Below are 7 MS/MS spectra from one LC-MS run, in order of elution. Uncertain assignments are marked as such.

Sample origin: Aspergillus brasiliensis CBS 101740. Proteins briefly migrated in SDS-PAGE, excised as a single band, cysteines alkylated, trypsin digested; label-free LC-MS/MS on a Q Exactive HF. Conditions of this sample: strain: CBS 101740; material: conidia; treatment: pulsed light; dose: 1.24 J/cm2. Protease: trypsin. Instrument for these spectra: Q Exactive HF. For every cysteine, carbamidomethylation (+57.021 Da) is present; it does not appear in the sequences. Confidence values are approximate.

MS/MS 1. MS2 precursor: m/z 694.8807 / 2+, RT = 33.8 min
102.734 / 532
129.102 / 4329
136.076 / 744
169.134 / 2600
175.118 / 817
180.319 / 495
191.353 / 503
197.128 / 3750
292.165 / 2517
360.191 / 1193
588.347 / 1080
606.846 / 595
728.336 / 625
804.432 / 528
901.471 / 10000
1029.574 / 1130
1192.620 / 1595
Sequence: PVYKPTDAAVATR, 99%
Calculated mass: 1387.7460 Da
Mass error: +0.6 ppm
From protein: Transketolase (ASPBRDRAFT_194499, A0A1L9UPI5)
Residues: 347-359
Fragment annotation:
  136.076 immonium Y
  169.134 a2
  175.118 y1
  197.128 b2
  292.165 int(YK)
  360.191 b3
  588.347 y6
  804.432 y8
  901.471 y9
  1029.574 y10
  1192.620 y11

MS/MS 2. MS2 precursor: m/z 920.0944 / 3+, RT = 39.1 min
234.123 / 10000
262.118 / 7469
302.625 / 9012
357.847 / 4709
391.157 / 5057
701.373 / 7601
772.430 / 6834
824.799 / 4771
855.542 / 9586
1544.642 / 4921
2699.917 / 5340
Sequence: NFEGYSEESEEQDKAAVAAPTQEVK selected as M+2, 60%
Fragment annotation:
  234.123 a2
  262.118 b2
  391.157 b3
  701.373 y6
  772.430 y7

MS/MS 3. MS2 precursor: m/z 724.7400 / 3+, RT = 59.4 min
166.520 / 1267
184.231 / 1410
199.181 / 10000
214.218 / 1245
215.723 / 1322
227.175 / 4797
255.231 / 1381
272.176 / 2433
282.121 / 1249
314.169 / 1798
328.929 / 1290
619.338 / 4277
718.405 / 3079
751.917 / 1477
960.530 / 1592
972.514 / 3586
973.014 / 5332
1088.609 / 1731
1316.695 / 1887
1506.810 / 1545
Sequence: LIAELEGKDIQELVAEGSKK selected as M+2, 90%
Calculated mass: 2169.1893 Da
From protein: 60S acidic ribosomal protein P2 (ASPBRDRAFT_43225, A0A1L9UJI5)
Residues: 42-61
Fragment annotation:
  199.181 a2
  227.175 b2
  314.169 int(IAE)
  619.338 y6
  718.405 y7
  960.530 y9
  972.514 y18++
  973.014 y18++ 13C
  1316.695 y12

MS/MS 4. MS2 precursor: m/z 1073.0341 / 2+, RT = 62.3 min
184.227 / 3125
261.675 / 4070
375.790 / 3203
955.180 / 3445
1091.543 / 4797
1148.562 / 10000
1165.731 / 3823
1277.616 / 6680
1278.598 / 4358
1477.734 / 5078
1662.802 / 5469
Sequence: DVPAVNASIEGPNGGDTIVYR selected as M+1, 90%
Calculated mass: 2143.0546 Da
From protein: dihydrolipoyllysine-residue succinyltransferase (ASPBRDRAFT_114959, A0A1L9V3A7)
Residues: 306-326
Fragment annotation:
  1091.543 y10
  1148.562 y11
  1277.616 y12
  1477.734 y14
  1662.802 y16

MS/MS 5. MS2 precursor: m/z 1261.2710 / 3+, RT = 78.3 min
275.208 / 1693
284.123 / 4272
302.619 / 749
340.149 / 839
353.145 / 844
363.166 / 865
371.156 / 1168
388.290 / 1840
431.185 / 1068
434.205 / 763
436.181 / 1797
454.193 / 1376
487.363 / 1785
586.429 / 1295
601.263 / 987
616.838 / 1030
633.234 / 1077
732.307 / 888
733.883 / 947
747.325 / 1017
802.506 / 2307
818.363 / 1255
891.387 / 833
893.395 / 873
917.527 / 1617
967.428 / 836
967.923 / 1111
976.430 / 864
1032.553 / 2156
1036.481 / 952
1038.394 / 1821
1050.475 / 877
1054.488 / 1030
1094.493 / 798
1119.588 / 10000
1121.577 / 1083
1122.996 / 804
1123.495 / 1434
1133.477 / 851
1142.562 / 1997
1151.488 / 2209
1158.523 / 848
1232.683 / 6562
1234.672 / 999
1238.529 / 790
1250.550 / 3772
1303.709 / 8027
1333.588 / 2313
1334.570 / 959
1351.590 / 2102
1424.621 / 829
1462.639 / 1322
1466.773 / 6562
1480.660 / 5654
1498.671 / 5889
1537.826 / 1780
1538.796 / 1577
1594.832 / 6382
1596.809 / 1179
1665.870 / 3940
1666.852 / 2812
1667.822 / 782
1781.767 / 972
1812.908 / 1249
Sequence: not identified

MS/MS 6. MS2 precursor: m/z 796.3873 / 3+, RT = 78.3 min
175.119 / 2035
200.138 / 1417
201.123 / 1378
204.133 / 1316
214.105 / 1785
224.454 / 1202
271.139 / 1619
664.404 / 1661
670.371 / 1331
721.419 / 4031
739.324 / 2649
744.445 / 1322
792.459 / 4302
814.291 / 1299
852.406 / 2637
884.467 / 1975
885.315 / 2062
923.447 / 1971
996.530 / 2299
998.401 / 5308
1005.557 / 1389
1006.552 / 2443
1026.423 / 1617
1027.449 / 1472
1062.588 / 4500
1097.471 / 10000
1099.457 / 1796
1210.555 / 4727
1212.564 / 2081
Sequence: EGIKLEDVIFGDM[Oxidation]AINYEEGK selected as M+1, 90%
Calculated mass: 2385.1410 Da
From protein: Nucleoside phosphorylase domain-containing protein (ASPBRDRAFT_656341, A0A1L9V2I8)
Residues: 115-135
Fragment annotation:
  204.133 y2
  670.371 b6
  739.324 y6
  852.406 y7
  884.467 b8
  923.447 y8

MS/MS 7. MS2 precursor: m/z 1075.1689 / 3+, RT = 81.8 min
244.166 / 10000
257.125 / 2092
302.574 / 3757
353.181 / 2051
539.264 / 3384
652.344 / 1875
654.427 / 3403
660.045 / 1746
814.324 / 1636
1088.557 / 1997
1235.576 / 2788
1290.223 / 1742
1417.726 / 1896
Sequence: QQIWLDLPEEEEDQSFM[Oxidation]DSLNNTSIPK selected as M+1, 60%
Fragment annotation:
  244.166 y2
  257.125 b2
  353.181 b3-NH3
  539.264 b4-NH3
  652.344 b5-NH3
  1088.557 y10
  1235.576 y11